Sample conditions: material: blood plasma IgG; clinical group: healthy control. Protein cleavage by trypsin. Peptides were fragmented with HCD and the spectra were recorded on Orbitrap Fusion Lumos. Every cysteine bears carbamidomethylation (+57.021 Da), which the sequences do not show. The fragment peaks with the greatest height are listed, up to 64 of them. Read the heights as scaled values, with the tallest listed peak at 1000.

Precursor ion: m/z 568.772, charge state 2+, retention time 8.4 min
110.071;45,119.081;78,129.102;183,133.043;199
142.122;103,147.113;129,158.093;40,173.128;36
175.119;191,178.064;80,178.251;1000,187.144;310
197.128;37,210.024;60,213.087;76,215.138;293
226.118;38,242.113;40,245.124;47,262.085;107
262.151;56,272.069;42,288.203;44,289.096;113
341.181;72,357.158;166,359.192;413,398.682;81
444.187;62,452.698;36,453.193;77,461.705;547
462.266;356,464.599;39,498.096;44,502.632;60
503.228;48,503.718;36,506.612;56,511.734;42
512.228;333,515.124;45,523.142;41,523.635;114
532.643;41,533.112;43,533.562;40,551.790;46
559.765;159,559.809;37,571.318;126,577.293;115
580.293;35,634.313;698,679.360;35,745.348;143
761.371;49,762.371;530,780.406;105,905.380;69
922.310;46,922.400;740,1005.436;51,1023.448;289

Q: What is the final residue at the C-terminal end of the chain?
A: Serine, i.e. S.

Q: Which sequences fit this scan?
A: ITCQGDSLRS
Certainty: 0.99
Could also be: nothing close

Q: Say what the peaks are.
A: 133.043 is imm C(cam), 187.144 is a2, 197.128 is b2-H2O, 215.138 is b2, 245.124 is y2-NH3, 262.085 is int TC, 262.151 is y2, 289.096 is int CQ, 357.158 is b3-H2O, 452.698 is y8-H2O++, 453.193 is y8-NH3++, 461.705 is y8++, 462.266 is y4, 503.228 is b4, 503.718 is y9-NH3++, 512.228 is y9++, 559.765 is precursor-H2O++, 577.293 is y5, 634.313 is y6, 745.348 is y7-NH3, 762.371 is y7, 905.380 is y8-NH3, 922.400 is y8, 1005.436 is y9-H2O, 1023.448 is y9

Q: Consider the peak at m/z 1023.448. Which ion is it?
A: You are looking at y9 at m/z 1023.448, which corresponds to the last 9 residues (TCQGDSLRS), charge 1+.